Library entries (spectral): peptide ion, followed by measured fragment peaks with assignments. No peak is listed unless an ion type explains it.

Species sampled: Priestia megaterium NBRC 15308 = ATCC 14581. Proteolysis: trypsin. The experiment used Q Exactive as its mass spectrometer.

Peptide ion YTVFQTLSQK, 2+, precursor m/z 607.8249
1. pic 84.045 intensité 0.03 = Q-NH3 immonium
2. pic 84.081 intensité 0.38 = K-NH3 immonium
3. pic 86.097 intensité 1.00 = L/I immonium
4. pic 101.071 intensité 0.07 = Q immonium
5. pic 101.108 intensité 0.03 = K immonium
6. pic 120.081 intensité 0.38 = F immonium
7. pic 129.102 intensité 0.45 = y1-H2O
8. pic 130.086 intensité 0.11 = y1-NH3
9. pic 136.076 intensité 0.95 = Y immonium
10. pic 147.113 intensité 0.21 = y1
11. pic 237.123 intensité 0.43 = a2
12. pic 247.108 intensité 0.72 = b2-H2O
13. pic 265.118 intensité 0.21 = b2
14. pic 346.177 intensité 0.11 = b3-H2O
15. pic 362.203 intensité 0.22 = y3
16. pic 475.286 intensité 0.03 = y4
17. pic 576.332 intensité 0.13 = y5
18. pic 686.384 intensité 0.03 = y6-H2O
19. pic 687.367 intensité 0.08 = y6-NH3
20. pic 704.393 intensité 0.03 = y6
21. pic 851.462 intensité 0.12 = y7
22. pic 950.528 intensité 0.03 = y8
Confidence: 0.99

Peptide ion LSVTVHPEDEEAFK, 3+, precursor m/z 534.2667
1. pic 120.081 intensité 0.52 = F immonium
2. pic 129.102 intensité 0.46 = y1-H2O
3. pic 130.086 intensité 0.29 = y1-NH3
4. pic 147.113 intensité 0.40 = y1
5. pic 173.128 intensité 0.56 = a2
6. pic 183.113 intensité 0.09 = y3++
7. pic 201.123 intensité 0.28 = b2
8. pic 270.145 intensité 0.23 = int(SVT-H2O)
9. pic 288.158 intensité 0.07 = int(SVT)
10. pic 294.182 intensité 0.16 = y2
11. pic 320.171 intensité 0.09 = int(TVH-H2O)
12. pic 338.182 intensité 0.13 = int(TVH)
13. pic 342.129 intensité 0.20 = int(PED)
14. pic 365.218 intensité 0.18 = y3
15. pic 437.252 intensité 0.09 = int(VTVH)
16. pic 445.159 intensité 0.06 = int(DEEA)
17. pic 471.172 intensité 0.11 = int(PEDE)
18. pic 494.263 intensité 0.07 = y4
19. pic 623.302 intensité 0.12 = y5
20. pic 671.252 intensité 0.15 = int(PEDEEA)
21. pic 738.324 intensité 0.11 = y6
22. pic 867.376 intensité 0.09 = y7
23. pic 964.424 intensité 1.00 = y8
24. pic 1083.475 intensité 0.25 = y9-H2O
25. pic 1101.484 intensité 0.17 = y9
Confidence: 0.99

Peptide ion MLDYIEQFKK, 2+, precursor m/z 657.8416
1. pic 101.071 intensité 0.05 = Q immonium
2. pic 104.053 intensité 0.45 = M immonium
3. pic 120.081 intensité 0.09 = F immonium
4. pic 129.102 intensité 0.41 = y1-H2O
5. pic 130.086 intensité 0.12 = y1-NH3
6. pic 136.076 intensité 0.32 = Y immonium
7. pic 147.113 intensité 0.15 = y1
8. pic 201.123 intensité 0.04 = int(LD-CO)
9. pic 215.139 intensité 0.02 = int(IE-CO)
10. pic 217.137 intensité 1.00 = a2
11. pic 229.118 intensité 0.03 = int(LD)
12. pic 240.097 intensité 0.06 = int(EQ-H2O)
13. pic 243.134 intensité 0.04 = int(IE)
14. pic 245.131 intensité 0.16 = b2
15. pic 251.102 intensité 0.12 = int(DY-CO)
16. pic 258.107 intensité 0.03 = int(EQ)
17. pic 275.207 intensité 0.06 = y2
18. pic 276.170 intensité 0.15 = int(FK)
19. pic 279.097 intensité 0.09 = int(DY)
20. pic 360.158 intensité 0.25 = b3
21. pic 371.192 intensité 0.06 = int(IEQ)
22. pic 392.179 intensité 0.06 = int(LDY)
23. pic 422.275 intensité 0.05 = y3
24. pic 521.224 intensité 0.02 = int(DYIE)
25. pic 533.307 intensité 0.04 = y4-NH3
26. pic 550.335 intensité 0.04 = y4
27. pic 661.369 intensité 0.05 = y5-H2O
28. pic 679.371 intensité 0.13 = y5
29. pic 792.459 intensité 0.08 = y6
30. pic 955.526 intensité 0.03 = y7
31. pic 1070.539 intensité 0.02 = y8
Confidence: 0.99